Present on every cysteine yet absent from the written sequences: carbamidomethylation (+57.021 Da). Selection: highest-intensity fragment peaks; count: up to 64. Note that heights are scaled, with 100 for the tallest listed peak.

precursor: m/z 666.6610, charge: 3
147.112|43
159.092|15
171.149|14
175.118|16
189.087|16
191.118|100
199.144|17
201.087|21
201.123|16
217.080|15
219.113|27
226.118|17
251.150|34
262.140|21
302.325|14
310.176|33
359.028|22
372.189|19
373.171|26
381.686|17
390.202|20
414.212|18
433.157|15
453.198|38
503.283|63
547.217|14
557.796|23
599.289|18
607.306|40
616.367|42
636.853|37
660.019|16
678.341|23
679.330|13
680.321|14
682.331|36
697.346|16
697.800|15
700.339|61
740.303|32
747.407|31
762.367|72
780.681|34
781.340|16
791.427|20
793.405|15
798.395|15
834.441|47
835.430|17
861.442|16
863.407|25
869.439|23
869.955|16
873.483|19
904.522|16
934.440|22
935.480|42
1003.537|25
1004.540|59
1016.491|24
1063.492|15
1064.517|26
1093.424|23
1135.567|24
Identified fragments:
m/z 147.112: y1
m/z 251.150: b2
m/z 262.140: y2
m/z 372.189: y3-H2O
m/z 373.171: y3-NH3
m/z 390.202: y3
m/z 414.212: b3
m/z 503.283: y4
m/z 599.289: b5
m/z 616.367: y5
m/z 682.331: b6-H2O
m/z 700.339: b6
m/z 747.407: y6
m/z 834.441: y7
m/z 863.407: b7
m/z 934.440: b8
m/z 935.480: y8
m/z 1063.492: b9
m/z 1064.517: y9
m/z 1135.567: y10
Hits:
* LHYANTYAETSMILQDK, probability 0.99
Modifications: none
Error: +2.4 ppm
Intensity explained: 37%
Bonds covered: 14 of 16
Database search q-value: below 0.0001
Neutral mass: 1996.961 Da
Order taken from the database: L1-H2, A4-N5

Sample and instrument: Source species: Giardia duodenalis assemblage B. Sample details: strain: WBC6; material: trophozoites; genotype: wild type (untransfected); medium: modified TYI-S-33. Proteolysis: trypsin. The instrument in this experiment was Q Exactive HF; ions were fragmented by HCD.